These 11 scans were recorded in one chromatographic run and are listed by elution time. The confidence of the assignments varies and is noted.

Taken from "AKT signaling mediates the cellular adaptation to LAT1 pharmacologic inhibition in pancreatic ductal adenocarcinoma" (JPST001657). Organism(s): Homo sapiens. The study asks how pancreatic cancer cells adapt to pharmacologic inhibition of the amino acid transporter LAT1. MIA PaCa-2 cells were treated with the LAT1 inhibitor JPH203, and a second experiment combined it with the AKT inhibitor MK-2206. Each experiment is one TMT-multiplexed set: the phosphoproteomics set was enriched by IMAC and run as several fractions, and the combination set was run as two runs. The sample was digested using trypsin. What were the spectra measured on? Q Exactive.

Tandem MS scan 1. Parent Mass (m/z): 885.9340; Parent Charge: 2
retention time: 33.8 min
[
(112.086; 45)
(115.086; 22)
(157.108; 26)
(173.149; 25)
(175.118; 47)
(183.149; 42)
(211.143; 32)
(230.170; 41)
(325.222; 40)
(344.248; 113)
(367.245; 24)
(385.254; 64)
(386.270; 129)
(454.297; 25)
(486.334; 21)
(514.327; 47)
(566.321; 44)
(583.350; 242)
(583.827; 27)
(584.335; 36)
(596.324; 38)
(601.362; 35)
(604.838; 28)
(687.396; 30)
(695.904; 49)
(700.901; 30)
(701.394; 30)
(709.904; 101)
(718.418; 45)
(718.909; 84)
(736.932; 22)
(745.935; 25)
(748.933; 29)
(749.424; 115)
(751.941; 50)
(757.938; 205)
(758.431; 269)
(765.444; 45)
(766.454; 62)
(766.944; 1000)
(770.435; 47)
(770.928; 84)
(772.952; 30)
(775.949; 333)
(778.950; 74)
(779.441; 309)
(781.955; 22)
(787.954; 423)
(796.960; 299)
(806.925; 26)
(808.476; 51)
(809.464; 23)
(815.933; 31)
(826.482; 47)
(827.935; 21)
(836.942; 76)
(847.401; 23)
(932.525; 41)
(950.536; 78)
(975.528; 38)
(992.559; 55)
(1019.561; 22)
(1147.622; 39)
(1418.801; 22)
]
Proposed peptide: [TMT6plex]-RQS[Phospho]PS[Phospho]PSTRPIR (confidence 90%)
Elemental formula: C65[13C]4H122N23[15N]O26P2
Calculated monoisotopic mass: 1769.8542 Da
Precursor mass error: -0.4 ppm
Share of listed intensity explained: 17%
Species: Homo sapiens
Residues whose order the peaks leave open: S3-S5, P6-R9, P10-I11
Peak annotations: y1 175.12, y3 385.25, y7 826.48, b1 386.27, b2 514.33, y1-H2O 157.11, y3-H2O 367.25, y7-H2O 808.48, y7-NH3 809.46, y9-H3PO4 992.56, b3-H3PO4 583.35, b5-H3PO4 847.40, a2 486.33, prec-H3PO4++ 836.94, imm. R-NH3 112.09, intact tag 230.17

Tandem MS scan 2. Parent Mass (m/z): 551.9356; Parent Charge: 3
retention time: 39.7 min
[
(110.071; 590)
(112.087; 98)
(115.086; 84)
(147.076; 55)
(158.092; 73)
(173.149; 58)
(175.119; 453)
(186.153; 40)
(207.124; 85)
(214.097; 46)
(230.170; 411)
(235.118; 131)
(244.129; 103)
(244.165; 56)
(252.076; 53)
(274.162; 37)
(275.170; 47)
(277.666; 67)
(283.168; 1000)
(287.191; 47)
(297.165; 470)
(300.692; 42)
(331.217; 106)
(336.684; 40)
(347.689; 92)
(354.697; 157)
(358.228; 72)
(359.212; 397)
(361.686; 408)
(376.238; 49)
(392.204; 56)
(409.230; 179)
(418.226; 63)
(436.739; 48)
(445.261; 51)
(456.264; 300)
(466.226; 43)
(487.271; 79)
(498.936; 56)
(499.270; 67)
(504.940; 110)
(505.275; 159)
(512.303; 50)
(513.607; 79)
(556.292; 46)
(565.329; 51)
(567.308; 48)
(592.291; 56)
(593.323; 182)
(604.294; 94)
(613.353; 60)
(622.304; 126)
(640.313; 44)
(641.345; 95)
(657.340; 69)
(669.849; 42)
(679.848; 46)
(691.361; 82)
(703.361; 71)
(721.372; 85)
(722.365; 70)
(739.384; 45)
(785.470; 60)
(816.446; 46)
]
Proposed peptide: [TMT6plex]-EPHELVGSS[Phospho]PHR (confidence 80%); or [TMT6plex]-EPHELVGS[Phospho]SPHR (confidence 15%)
Species: Homo sapiens
Peak annotations (best match): y1 175.12, y3 409.23, b1 359.21, b2 456.26, b3 593.32, b3++ 297.17, b4 722.37, b4++ 361.69, b5++ 418.23, y1-NH3 158.09, y3-NH3 392.20, y6-H3PO4 622.30, y7-H3PO4 721.37, b7-H2O++ 487.27, b11-H3PO4++ 691.36, a1 331.22, a3 565.33, PH-CO internal 207.12, PH internal 235.12, VGS internal 244.13, imm. H 110.07, imm. R-NH3 112.09, intact tag 230.17

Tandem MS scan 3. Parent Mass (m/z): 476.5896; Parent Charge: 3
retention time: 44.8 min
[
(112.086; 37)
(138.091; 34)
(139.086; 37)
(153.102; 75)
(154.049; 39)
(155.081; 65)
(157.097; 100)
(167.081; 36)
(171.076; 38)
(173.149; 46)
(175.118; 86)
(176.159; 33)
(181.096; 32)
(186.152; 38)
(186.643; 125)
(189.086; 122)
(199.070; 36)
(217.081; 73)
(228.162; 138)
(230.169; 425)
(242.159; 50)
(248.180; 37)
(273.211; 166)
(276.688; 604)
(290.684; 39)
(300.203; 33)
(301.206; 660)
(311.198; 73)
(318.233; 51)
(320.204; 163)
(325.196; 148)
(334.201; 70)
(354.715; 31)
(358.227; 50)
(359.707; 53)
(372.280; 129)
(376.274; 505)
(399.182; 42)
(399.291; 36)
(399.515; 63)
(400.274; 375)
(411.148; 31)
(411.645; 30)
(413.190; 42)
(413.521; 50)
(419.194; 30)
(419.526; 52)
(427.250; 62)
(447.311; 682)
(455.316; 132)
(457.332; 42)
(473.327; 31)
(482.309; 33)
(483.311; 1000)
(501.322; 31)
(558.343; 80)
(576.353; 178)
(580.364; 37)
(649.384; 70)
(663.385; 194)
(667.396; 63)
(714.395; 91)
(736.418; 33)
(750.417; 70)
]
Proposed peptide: [TMT6plex]-AVT[Phospho]PSSEAK[TMT6plex] (confidence 99%)
Elemental formula: C53[13C]8H105N12[15N]2O22P
Calculated monoisotopic mass: 1426.7475 Da
Precursor mass error: -0.3 ppm
Share of listed intensity explained: 60%
Species: Homo sapiens
Residues whose order the peaks leave open: T3-P4
Peak annotations: y1 376.27, y2 447.31, y3 576.35, y4 663.39, y5 750.42, b1 301.21, b2 400.27, y3-H2O 558.34, b3-H3PO4 483.31, b4-H3PO4 580.36, b5-H3PO4 667.40, a1 273.21, a2 372.28, SE-CO internal 189.09, SE-H2O internal 199.07, SE internal 217.08, intact tag 230.17

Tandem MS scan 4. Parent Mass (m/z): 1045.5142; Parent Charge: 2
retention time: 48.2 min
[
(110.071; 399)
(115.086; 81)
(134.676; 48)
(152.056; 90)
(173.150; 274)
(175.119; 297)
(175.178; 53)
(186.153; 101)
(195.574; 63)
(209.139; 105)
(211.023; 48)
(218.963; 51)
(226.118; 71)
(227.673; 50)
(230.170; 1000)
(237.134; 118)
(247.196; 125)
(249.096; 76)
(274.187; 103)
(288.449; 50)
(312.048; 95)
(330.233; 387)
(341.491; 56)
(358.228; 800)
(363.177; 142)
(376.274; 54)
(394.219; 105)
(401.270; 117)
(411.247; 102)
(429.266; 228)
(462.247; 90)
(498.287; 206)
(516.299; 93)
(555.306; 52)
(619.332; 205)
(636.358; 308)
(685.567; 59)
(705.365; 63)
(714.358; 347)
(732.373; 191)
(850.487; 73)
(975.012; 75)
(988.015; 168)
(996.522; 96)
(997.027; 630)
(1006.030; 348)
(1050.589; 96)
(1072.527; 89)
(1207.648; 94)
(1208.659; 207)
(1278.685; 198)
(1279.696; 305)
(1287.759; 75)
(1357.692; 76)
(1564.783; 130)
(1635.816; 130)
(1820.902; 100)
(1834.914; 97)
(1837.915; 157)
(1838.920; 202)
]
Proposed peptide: [TMT6plex]-QAST[Phospho]DAGTAGALTPQHVR (confidence 75%); or [TMT6plex]-QAS[Phospho]TDAGTAGALTPQHVR (confidence 20%)
Species: Homo sapiens
Peak annotations (best match): y1 175.12, y2 274.19, y3 411.25, y5 636.36, y7 850.49, y12 1207.65, y13 1278.69, b1 358.23, b2 429.27, b3 516.30, y3-NH3 394.22, y5-NH3 619.33, b3-H2O 498.29, b5-H3PO4 714.36, a1 330.23, a2 401.27, prec-H3PO4++ 996.52, HV-CO internal 209.14, PQ internal 226.12, HV internal 237.13, PQH internal 363.18, PQHV internal 462.25, imm. H 110.07, intact tag 230.17, y13 isotope 1279.70

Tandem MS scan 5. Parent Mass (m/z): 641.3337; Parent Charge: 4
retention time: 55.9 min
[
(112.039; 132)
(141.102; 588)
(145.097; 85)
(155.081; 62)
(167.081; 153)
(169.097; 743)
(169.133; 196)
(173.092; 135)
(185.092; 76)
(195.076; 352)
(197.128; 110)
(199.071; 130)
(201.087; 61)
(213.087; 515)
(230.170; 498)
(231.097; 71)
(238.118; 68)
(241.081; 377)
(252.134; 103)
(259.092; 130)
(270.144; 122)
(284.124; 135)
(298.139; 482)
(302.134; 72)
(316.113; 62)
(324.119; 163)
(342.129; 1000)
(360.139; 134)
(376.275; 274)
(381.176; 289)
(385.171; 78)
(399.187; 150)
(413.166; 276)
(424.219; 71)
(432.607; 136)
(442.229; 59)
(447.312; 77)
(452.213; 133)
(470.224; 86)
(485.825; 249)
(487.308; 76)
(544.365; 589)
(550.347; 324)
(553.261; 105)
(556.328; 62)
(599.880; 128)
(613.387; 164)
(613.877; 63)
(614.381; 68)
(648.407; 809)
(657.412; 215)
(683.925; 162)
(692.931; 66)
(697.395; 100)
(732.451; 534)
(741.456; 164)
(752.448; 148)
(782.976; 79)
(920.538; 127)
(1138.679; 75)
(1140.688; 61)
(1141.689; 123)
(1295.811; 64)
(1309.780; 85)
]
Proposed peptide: [Acetyl]-SETAPAETATPAPVEK[TMT6plex]S[Phospho]PAK[TMT6plex] (confidence 99%)
Elemental formula: C103[13C]8H183N24[15N]2O40P
Calculated monoisotopic mass: 2561.3032 Da
Precursor mass error: +1.0 ppm
Share of listed intensity explained: 71%
Species: Homo sapiens
Residues whose order the peaks leave open: S1-E2, A4-A12, P13-S17
Peak annotations: y1 376.28, y2 447.31, y3 544.37, y8++ 697.40, b2 259.09, b3 360.14, y4-H3PO4 613.39, y5-H3PO4++ 485.83, y6-H3PO4++ 550.35, y7-H3PO4++ 599.88, y8-H3PO4 1295.81, y8-H3PO4++ 648.41, y9-H3PO4++ 683.93, y10-H3PO4++ 732.45, y11-H3PO4++ 782.98, b2-H2O 241.08, b3-H2O 342.13, b4-H2O 413.17, a2 231.10, AP-CO internal 141.10, TA-CO internal 145.10, TA-H2O internal 155.08, AP internal 169.10, PV-CO internal 169.13, TA internal 173.09, PV internal 197.13, AE internal 201.09, TAP-H2O internal 252.13, TAP internal 270.14, ETA-H2O internal 284.12, PAE internal 298.14, ETA internal 302.13, ETAP internal 399.19, PAETA internal 470.22, EK[TMT6plex] internal 487.31, intact tag 230.17

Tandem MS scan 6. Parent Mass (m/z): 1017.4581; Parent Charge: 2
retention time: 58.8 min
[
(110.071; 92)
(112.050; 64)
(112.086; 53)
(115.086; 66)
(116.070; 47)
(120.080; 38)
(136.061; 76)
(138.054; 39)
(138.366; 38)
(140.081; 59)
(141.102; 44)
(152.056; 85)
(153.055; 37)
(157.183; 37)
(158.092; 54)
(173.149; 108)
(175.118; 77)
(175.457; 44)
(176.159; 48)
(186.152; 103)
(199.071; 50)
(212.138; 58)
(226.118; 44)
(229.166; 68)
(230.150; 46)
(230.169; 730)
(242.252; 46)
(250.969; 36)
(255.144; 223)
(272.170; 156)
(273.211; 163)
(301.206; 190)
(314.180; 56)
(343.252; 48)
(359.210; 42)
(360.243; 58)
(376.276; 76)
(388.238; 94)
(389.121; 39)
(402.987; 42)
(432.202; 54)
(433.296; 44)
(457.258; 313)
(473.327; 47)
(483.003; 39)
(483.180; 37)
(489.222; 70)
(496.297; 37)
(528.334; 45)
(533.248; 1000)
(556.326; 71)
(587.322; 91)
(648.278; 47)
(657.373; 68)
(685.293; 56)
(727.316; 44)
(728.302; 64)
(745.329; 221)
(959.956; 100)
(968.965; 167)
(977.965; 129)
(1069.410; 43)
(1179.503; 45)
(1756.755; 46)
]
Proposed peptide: [TMT6plex]-ASS[Phospho]VTTFTGEPNTC[Carbamidomethyl]PR (confidence 65%); or [TMT6plex]-ASSVT[Phospho]TFTGEPNTC[Carbamidomethyl]PR (confidence 15%)
Peak annotations (best match): y1 175.12, y2 272.17, y3 432.20, y4 533.25, b1 301.21, b2 388.24, y1-NH3 158.09, y2-NH3 255.14, y6-NH3 727.32, b3-H3PO4 457.26, b4-H3PO4 556.33, b5-H3PO4 657.37, a1 273.21, a2 360.24, imm. R-NH3 112.09, imm. F 120.08, intact tag 230.17

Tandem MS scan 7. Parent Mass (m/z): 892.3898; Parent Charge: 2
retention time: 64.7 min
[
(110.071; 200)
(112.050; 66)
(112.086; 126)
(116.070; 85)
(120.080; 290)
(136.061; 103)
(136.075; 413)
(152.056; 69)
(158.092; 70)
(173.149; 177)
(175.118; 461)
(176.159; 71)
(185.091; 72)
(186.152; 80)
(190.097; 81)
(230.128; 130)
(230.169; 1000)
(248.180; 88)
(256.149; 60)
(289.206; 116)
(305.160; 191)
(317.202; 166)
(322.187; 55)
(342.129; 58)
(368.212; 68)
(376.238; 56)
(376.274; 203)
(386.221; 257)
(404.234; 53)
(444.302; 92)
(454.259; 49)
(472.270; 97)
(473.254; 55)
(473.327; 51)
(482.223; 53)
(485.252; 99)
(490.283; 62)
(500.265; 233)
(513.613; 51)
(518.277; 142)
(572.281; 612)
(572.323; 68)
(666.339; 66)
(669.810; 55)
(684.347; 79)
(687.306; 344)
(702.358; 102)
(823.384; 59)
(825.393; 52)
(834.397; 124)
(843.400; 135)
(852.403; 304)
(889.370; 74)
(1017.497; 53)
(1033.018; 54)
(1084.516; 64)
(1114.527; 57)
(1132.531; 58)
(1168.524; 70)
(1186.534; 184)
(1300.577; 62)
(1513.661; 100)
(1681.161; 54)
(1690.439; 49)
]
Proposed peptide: [TMT6plex]-SS[Phospho]NPSISDDSYFR (confidence 35%); or [TMT6plex]-SSNPS[Phospho]ISDDSYFR (confidence 30%); or [TMT6plex]-SSNPSIS[Phospho]DDSYFR (confidence 30%)
Species: Homo sapiens
Peak annotations (best match): y1 175.12, y2 322.19, y3 485.25, y4 572.28, y5 687.31, y7 889.37, y10 1186.53, y11 1300.58, b1 317.20, y1-NH3 158.09, y2-NH3 305.16, y10-H2O 1168.52, b2-H3PO4 386.22, b3-H3PO4 500.27, b5-H3PO4 684.35, b9-H3PO4 1114.53, a1 289.21, prec-H3PO4++ 843.40, PS internal 185.09, imm. R-NH3 112.09, imm. F 120.08, imm. Y 136.08, intact tag 230.17

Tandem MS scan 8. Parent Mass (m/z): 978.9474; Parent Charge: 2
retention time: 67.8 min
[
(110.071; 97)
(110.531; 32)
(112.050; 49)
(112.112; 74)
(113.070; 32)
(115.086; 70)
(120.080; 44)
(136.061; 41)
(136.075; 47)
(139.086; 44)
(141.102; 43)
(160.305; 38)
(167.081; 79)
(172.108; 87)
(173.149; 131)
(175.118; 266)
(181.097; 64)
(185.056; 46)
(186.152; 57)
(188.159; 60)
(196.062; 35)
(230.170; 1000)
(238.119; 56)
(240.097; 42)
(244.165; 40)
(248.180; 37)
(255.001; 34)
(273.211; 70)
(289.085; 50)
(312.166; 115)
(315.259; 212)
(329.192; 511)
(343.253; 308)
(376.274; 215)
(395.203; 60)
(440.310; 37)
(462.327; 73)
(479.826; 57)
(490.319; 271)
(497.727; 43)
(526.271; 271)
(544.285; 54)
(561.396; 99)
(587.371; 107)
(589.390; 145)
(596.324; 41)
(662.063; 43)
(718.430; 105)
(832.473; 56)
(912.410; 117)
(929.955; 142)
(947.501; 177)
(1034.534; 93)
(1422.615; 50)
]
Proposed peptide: [TMT6plex]-LFVENDSPSDGGT[Phospho]PGR (confidence 75%); or [TMT6plex]-LFVENDSPS[Phospho]DGGTPGR (confidence 20%)
Species: Homo sapiens
Peak annotations (best match): y1 175.12, y3 329.19, b1 343.25, b2 490.32, b3 589.39, b4 718.43, b5 832.47, b6 947.50, b7 1034.53, y3-NH3 312.17, y6-H3PO4 526.27, y10-H3PO4 912.41, a1 315.26, a2 462.33, a3 561.40, prec-H3PO4++ 929.96, imm. F 120.08, intact tag 230.17

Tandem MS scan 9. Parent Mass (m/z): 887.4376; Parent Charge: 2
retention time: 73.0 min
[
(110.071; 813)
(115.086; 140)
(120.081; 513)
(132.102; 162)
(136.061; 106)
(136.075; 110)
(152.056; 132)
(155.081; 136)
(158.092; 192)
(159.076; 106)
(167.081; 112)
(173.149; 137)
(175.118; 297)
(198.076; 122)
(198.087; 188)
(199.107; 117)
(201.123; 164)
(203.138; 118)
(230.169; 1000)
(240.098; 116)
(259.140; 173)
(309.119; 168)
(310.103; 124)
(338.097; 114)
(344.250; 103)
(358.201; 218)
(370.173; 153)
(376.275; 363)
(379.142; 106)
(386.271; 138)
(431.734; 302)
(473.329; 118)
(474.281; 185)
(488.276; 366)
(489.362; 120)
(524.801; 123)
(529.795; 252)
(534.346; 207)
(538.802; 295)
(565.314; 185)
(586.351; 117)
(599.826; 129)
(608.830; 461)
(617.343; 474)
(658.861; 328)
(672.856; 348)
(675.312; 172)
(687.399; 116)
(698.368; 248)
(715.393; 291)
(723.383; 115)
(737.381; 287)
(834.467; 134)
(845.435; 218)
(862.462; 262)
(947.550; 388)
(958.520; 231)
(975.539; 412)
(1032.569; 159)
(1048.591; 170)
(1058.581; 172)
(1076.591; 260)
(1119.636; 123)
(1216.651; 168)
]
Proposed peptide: [TMT6plex]-RAEEFLTAS[Phospho]QEAL (confidence 95%)
Elemental formula: C71[13C]4H122N18[15N]O28P
Calculated monoisotopic mass: 1772.8549 Da
Precursor mass error: +3.2 ppm
Share of listed intensity explained: 50%
Species: Homo sapiens
Residues whose order the peaks leave open: A2-E3, A8-E11
Peak annotations: y1 132.10, y2 203.14, b1 386.27, b3 586.35, b4 715.39, b5 862.46, b6 975.54, b6++ 488.28, b7 1076.59, b7++ 538.80, b4-NH3 698.37, b5-NH3 845.44, b6-NH3 958.52, b7-H2O 1058.58, b7-H2O++ 529.80, b8-H2O++ 565.31, b9-H3PO4 1216.65, b9-H3PO4++ 608.83, b10-H3PO4++ 672.86, b11-H3PO4++ 737.38, a4 687.40, a5 834.47, a6 947.55, imm. F 120.08, intact tag 230.17

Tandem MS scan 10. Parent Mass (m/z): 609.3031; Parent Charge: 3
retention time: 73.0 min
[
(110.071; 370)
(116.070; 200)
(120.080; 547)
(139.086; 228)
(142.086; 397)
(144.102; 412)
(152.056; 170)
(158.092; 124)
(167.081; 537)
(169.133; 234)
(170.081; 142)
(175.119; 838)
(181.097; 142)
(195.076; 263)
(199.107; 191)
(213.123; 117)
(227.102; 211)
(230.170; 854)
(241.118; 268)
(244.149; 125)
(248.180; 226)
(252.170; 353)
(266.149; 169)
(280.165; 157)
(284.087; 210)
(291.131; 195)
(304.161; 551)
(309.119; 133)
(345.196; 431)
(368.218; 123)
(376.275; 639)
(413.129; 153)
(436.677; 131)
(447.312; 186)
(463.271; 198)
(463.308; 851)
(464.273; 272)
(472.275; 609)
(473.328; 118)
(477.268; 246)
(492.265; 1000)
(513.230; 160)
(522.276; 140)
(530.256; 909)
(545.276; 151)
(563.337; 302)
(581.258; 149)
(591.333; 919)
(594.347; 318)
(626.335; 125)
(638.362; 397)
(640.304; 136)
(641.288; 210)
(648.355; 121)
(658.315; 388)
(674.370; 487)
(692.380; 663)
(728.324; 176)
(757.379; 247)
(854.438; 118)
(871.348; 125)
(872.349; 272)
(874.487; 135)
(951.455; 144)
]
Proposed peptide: [TMT6plex]-DFVTIS[Phospho]PVQPEER (confidence 98%)
Elemental formula: C75[13C]4H126N18[15N]O28P
Calculated monoisotopic mass: 1824.8862 Da
Precursor mass error: +0.7 ppm
Share of listed intensity explained: 48%
Species: Homo sapiens
Residues whose order the peaks leave open: I5-S6, P10-E11
Peak annotations: y1 175.12, y2 304.16, y4 530.26, y5 658.32, y6 757.38, y7 854.44, b1 345.20, b2 492.27, b3 591.33, b4 692.38, y1-NH3 158.09, y4-NH3 513.23, y5-H2O 640.30, y5-NH3 641.29, b4-H2O 674.37, b6-H3PO4 874.49, a2 464.27, a3 563.34, PE-CO internal 199.11, PE internal 227.10, imm. F 120.08, intact tag 230.17

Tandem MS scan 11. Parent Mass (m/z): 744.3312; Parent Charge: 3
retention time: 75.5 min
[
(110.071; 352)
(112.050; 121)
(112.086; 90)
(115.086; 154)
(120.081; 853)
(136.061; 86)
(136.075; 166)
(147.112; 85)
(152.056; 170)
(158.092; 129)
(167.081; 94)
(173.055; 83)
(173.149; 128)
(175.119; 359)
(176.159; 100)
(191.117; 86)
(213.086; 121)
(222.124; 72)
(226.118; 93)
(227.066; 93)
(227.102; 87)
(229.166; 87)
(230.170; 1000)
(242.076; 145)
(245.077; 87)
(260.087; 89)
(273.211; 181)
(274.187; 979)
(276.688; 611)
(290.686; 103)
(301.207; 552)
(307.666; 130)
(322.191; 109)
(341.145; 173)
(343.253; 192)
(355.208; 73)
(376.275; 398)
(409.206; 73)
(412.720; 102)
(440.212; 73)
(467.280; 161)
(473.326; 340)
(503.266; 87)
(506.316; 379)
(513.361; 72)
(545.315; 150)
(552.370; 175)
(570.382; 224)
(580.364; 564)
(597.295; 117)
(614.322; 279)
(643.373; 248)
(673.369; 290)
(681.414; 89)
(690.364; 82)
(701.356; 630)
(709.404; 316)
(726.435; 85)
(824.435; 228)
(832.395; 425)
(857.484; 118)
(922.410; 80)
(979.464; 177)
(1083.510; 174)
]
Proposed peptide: [TMT6plex]-APS[Phospho]LEDGSDAFMSPQDVR (confidence 99%)
Elemental formula: C88[13C]4H145N23[15N]O36PS
Calculated monoisotopic mass: 2229.9816 Da
Precursor mass error: -4.4 ppm
Share of listed intensity explained: 58%
Species: Homo sapiens
Residues whose order the peaks leave open: P2-D6, G7-A10, P14-D16
Peak annotations: y1 175.12, y2 274.19, y5 614.32, y5++ 307.67, y6 701.36, y7 832.40, y8 979.46, b1 301.21, b6 922.41, y1-NH3 158.09, y5-NH3 597.30, b3-H3PO4 467.28, b4-H3PO4 580.36, b5-H3PO4 709.40, b6-H3PO4 824.44, b9-H3PO4 1083.51, a1 273.21, DG internal 173.06, PQ internal 226.12, ED-H2O internal 227.07, DGS-H2O internal 242.08, ED internal 245.08, DGS internal 260.09, PQD internal 341.15, PQDV internal 440.21, imm. R-NH3 112.09, imm. F 120.08, intact tag 230.17